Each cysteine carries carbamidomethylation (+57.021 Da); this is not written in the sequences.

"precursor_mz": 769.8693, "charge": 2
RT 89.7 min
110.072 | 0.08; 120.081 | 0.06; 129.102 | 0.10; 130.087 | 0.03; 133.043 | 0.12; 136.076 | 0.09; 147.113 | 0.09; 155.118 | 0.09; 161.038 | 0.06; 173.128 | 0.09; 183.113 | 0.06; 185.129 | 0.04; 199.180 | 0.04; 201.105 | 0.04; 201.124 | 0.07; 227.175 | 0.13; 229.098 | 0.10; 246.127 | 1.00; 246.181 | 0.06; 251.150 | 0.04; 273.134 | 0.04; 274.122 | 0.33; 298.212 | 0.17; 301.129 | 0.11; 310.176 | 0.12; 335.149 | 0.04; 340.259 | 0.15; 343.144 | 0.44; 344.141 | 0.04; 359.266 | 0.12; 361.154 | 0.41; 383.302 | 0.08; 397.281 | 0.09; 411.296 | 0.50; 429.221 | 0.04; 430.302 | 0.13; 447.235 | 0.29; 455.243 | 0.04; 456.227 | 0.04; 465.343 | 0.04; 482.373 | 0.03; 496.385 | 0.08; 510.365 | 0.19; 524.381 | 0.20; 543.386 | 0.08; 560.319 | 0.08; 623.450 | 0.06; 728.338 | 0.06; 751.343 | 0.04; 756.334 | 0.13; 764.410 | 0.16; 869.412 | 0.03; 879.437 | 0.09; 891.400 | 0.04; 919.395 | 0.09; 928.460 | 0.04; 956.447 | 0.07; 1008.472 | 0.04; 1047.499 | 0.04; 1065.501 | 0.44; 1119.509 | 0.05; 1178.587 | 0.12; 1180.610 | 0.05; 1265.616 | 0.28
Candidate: CLSIGEDGFLHYK
ID confidence: 99%
PTMs: only the fixed ones
Precursor mass error: +0.3 ppm
Explained intensity: 61%
Backbone bonds with an ion: 10 of 12
Peak labels: 147.113 -> y1 +K; 310.176 -> y2 +Y; 447.235 -> y3 +H; 560.319 -> y4 +L; 764.410 -> y6 +GF; 879.437 -> y7 +D; 1008.472 -> y8 +E; 1065.501 -> y9 +G; 1178.587 -> y10 +I; 1265.616 -> y11 +S; 274.122 -> b2 +CL; 361.154 -> b3 +S; 129.102 -> y1-H2O; 130.087 -> y1-NH3; 429.221 -> y3-H2O; 1047.499 -> y9-H2O; 343.144 -> b3-H2O; 456.227 -> b4-H2O; 133.043 -> a1; 246.127 -> a2; 173.128 -> internal-LS-CO; 183.113 -> internal-LS-H2O; 201.124 -> internal-LS; 251.150 -> internal-LH; 273.134 -> internal-HY-CO; 301.129 -> internal-HY; 455.243 -> internal-GFLH; 110.072 -> H immonium; 120.081 -> F immonium; 136.076 -> Y immonium

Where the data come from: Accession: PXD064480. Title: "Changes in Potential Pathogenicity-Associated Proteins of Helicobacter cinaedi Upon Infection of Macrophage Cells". Sample: Helicobacter cinaedi CCUG 18818 = ATCC BAA-847. The sample: strain: ATCC BAA-847. Proteins were digested with trypsin. The instrument in this experiment was Q Exactive HF.